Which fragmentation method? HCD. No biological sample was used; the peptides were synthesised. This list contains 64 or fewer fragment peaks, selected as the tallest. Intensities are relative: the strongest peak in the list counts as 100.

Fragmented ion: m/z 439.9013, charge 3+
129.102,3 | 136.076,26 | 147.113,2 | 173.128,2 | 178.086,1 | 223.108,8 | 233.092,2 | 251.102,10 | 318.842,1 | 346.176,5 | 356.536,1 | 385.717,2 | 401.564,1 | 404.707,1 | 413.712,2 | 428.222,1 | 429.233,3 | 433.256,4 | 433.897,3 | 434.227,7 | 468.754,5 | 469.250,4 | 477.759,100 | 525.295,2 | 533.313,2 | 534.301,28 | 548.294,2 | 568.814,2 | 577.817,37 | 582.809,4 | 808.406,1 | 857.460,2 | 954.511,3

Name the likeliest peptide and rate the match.
- YSIPSHRTTQK: firm, 99%

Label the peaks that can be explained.
477.759 y8^2
577.817 y10^2
534.301 y9^2
136.076 imm(Y)
251.102 b2
223.108 a2
434.227 parent-NH3^3
468.754 y8-H2O^2
346.176 b3-H2O
469.250 y8-NH3^2
429.233 y7^2
954.511 y8
129.102 y1-H2O
433.897 parent-H2O^3
233.092 b2-H2O
568.814 y10-H2O^2
385.717 y6^2
147.113 y1
525.295 y9-H2O^2
857.460 y7
318.842 y8^3
356.536 y9^3